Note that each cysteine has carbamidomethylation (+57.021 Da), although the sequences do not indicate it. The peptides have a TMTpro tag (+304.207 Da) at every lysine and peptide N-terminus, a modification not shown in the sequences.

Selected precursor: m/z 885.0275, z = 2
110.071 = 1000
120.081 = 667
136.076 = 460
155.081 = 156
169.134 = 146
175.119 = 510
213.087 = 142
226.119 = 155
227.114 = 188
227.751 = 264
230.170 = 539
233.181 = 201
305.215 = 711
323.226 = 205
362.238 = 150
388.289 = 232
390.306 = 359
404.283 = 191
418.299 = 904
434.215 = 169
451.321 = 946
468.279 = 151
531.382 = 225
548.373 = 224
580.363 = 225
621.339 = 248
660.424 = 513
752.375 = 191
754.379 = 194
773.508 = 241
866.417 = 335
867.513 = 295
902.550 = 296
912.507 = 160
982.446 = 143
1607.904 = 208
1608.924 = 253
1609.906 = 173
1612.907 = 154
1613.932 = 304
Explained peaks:
451.321 → y1
580.363 → y2
867.513 → y5
418.299 → b1
531.382 → b2
660.424 → b3
773.508 → b4
902.550 → b5
390.306 → a1
305.215 → tag ion
Peptide: ILELESSLEK (prob. 0.99)
PTMs: only the fixed ones
Formula: C67[13C]14H139N13[15N]4O25
Calculated mass: 1768.0479 Da
From protein: Golgin subfamily A member 4 (GOLGA4, Q13439)
Precursor neutral mass: 1768.040 Da

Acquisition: The sample is from Homo sapiens. The proteins had been digested by trypsin. Peptides were fragmented with HCD.